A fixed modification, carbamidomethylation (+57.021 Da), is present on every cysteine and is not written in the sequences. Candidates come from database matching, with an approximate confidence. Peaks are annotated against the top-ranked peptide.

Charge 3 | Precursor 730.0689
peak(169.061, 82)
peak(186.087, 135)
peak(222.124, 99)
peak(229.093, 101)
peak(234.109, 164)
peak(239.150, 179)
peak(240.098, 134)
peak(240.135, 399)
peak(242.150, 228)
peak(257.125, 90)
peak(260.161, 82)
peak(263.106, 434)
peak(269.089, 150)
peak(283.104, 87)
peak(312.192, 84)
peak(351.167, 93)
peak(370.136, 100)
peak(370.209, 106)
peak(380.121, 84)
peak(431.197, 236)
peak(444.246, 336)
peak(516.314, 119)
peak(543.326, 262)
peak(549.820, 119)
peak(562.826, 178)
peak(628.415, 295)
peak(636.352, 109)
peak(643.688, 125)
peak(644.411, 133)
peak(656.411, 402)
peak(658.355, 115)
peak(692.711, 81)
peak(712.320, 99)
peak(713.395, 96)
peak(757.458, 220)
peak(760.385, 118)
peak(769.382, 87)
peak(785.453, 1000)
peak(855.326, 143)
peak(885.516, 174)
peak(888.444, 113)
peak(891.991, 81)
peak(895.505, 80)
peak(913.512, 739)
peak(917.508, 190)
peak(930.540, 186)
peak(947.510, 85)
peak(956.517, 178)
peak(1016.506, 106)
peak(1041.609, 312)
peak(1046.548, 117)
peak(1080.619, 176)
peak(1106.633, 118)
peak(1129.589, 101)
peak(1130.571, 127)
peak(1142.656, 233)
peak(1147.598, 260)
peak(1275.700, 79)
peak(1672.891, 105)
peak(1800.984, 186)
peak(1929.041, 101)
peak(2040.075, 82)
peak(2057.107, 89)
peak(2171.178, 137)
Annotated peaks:
y2 +QL 260.161
y4 +KQ 516.314
y5 +K 644.411
y8 +GSE 917.508
y9 +E 1046.548
y10 +T 1147.598
y11 +K 1275.700
b5 543.326
b6 +I 656.411
b7 +E 785.453
b8 +Q 913.512
b9 +K 1041.609
b10 +T 1142.656
b11(2+) +E 636.352
b15 1672.891
b16 +K 1800.984
b17 +Q 1929.041
b18 +Q 2057.107
y2-18 242.150
y3-18 370.209
y10-18 1129.589
y10-17 1130.571
b2-17 239.150
b8-18 895.505
b10-18(2+) 562.826
b16-18(2+) 891.991
b17-17(2+) 956.517
b18-17 2040.075
a6 628.415
a7 757.458
a8 885.516
internal QQ 257.125
Match: RVISSIEQKTEGSEKKQQL [99%]
Modifications: none
Calculated mass: 2187.1859 Da
Explained intensity: 59%
Bonds covered: 12 of 18
Protein: 14-3-3-like protein 1 (par-5, P41932)
Taxon: Caenorhabditis elegans

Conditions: Sample species: Caenorhabditis elegans. Experimental condition: strain: syp-4::ha(ie29); gfp::cosa-1(meIs8); genotype: HA-tagged SYP-4, GFP-tagged COSA-1; material: meiotic nuclei from germline; time: young adult (48 hours after L1); medium: peptone-enriched nematode growth medium with E. coli OP50; treatment: bait: anti-HA antibody (SYP-4::HA); extract: anti-HA immunoprecipitation, in-gel digestion. The digesting enzyme was chymotrypsin.